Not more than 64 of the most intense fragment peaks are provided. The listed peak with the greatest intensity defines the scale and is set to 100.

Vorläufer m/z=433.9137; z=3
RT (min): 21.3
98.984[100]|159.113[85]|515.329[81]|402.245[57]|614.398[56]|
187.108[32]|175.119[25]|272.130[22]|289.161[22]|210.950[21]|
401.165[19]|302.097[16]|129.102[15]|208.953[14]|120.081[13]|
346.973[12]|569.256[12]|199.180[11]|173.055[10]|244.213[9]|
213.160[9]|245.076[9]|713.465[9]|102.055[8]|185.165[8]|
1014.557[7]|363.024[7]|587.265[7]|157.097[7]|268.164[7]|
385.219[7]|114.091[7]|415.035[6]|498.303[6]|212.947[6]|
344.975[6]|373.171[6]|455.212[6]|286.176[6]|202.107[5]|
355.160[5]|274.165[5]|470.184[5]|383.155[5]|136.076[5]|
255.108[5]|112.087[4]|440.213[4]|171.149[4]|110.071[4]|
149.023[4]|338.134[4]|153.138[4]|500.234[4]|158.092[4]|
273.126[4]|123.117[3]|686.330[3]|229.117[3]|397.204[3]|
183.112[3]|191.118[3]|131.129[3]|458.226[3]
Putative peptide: SVVGDEVVLINR
Estimated confidence: 0.99
Chemical formula: C56H98N16O19
Explained intensity: 62%
Cleavages seen: 9 of 11
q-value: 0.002
Order not fixed by the main ion series: S1-V2, G4-D5
Ion assignments:
98.984[100] = none|159.113[85] = a2|515.329[81] = y4|402.245[57] = y3|614.398[56] = y5|
187.108[32] = b2|175.119[25] = y1|272.130[22] = none|289.161[22] = y2|210.950[21] = none|
401.165[19] = int(VGDE)|302.097[16] = int(GDE)|129.102[15] = int(VG-CO)|208.953[14] = none|120.081[13] = none|
346.973[12] = none|569.256[12] = b6-H2O|199.180[11] = none|173.055[10] = int(GD)|244.213[9] = none|
213.160[9] = int(VL)|245.076[9] = int(DE)|713.465[9] = y6|102.055[8] = immonium E|185.165[8] = int(VL-CO)|
1014.557[7] = y9|363.024[7] = none|587.265[7] = b6|157.097[7] = int(VG)|268.164[7] = b3-H2O|
385.219[7] = y3-NH3|114.091[7] = none|415.035[6] = none|498.303[6] = y4-NH3|212.947[6] = none|
344.975[6] = none|373.171[6] = none|455.212[6] = none|286.176[6] = b3|202.107[5] = none|
355.160[5] = none|274.165[5] = none|470.184[5] = none|383.155[5] = none|136.076[5] = none|
255.108[5] = none|112.087[4] = immonium R-NH3|440.213[4] = b5-H2O|171.149[4] = none|110.071[4] = none|
149.023[4] = none|338.134[4] = none|153.138[4] = none|500.234[4] = none|158.092[4] = y1-NH3|
273.126[4] = none|123.117[3] = none|686.330[3] = b7|229.117[3] = int(EV)|397.204[3] = none|
183.112[3] = none|191.118[3] = none|131.129[3] = none|458.226[3] = b5

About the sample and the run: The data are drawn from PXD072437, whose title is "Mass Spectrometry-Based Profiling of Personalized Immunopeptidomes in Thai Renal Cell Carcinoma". Biological source: Homo sapiens. Recorded for this sample: material: kidney tumour tissue; clinical group: renal cell carcinoma; extract: HLA class I immunopeptides (W6/32 immunoprecipitation); fraction: 4. Enzyme field: none; sample not digested. Recorded on Q Exactive HF.